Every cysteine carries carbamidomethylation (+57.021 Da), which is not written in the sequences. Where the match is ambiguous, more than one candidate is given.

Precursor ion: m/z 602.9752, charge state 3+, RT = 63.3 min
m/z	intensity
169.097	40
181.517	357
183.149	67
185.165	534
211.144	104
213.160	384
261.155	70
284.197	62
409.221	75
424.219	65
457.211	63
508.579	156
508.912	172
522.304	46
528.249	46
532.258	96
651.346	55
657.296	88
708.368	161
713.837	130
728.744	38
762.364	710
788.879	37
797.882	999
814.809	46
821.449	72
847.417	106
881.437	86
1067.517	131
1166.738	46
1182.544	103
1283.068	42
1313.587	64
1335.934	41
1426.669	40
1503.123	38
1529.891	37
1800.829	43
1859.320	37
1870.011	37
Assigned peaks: 261.155 [y3 +GGK], 424.219 [y4 +Y], 881.437 [y8], 1067.517 [y9 +W], 1182.544 [y10 +D], 1313.587 [y11 +M], 657.296 [y11++], 1426.669 [y12 +L], 713.837 [y12++], 762.364 [y13++ +P], 508.579 [y13+++], 797.882 [y14++ +A], 532.258 [y14+++], 847.417 [y15++ +V], 213.160 [b2 +LV], 284.197 [b3 +A], 788.879 [y14-H2O++], 185.165 [a2], 169.097 [AP internal], 183.149 [PL-CO internal], 211.144 [PL internal], 457.211 [PLMD internal], 508.912 [y13+++ isotope]
Top candidate: LVAPLMDWAEKEYGGK, 99%
Modifications: none; Formula: C83H127N19O24S; Monoisotopic mass: 1805.9022 Da; Precursor error: +0.9 ppm; Explained intensity: 78%; From protein: Thioredoxin x (TRXx, Q84XR9); Protein positions: 70-85; Neutral mass: 1805.904 Da; Order not shown by the fragments: A9-E12, G14-K16

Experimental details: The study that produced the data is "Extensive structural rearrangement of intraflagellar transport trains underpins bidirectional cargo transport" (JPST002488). Biological source: Chlamydomonas reinhardtii. Experimental condition: strain: CC-4422 (dhc1b-3, mt+); genotype: dhc1b-3 temperature-sensitive dynein-2 heavy chain mutant; material: cilia; treatment: 34 °C for 10 hours, in situ DSSO cross-linking; medium: Tris-acetate-phosphate (TAP); extract: DSSO cross-linked peptides, size exclusion chromatography fraction; fraction: SEC C4. Proteolytic enzyme: trypsin. Acquired on Orbitrap Eclipse.